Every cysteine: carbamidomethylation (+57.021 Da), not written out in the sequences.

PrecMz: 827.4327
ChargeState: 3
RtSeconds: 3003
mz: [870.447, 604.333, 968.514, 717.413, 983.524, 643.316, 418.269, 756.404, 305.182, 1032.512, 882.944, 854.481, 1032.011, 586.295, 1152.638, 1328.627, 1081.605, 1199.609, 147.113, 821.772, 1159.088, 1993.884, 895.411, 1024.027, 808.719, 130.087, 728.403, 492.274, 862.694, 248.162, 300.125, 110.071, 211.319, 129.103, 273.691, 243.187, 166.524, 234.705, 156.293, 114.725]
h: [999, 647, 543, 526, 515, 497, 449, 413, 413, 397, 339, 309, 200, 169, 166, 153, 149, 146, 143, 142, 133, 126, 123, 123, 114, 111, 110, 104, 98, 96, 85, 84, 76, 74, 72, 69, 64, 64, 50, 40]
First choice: RAQTEGINISEEALNHLGEIGTK (confidence 99%)
Elemental formula: C104H174N32O38 | Precursor mass error: +3.9 ppm | Backbone bonds with an ion: 16 of 22
Labelled peaks:
870.447  b8
604.333  y6
968.514  y9
717.413  y7
983.524  b9
643.316  b6
418.269  y4
756.404  b7
305.182  y3
1032.512  b19^2 isotope
854.481  y8
1032.011  b19^2
586.295  b5
1152.638  y11
1328.627  b12
1081.605  y10
1199.609  b11
147.113  y1
1159.088  b22-NH3^2
130.087  y1-NH3
728.403  a7
492.274  b9^2
248.162  y2
110.071  Imm-H
129.103  y1-H2O

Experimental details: Sample: Homo sapiens. The method of fragmentation was HCD.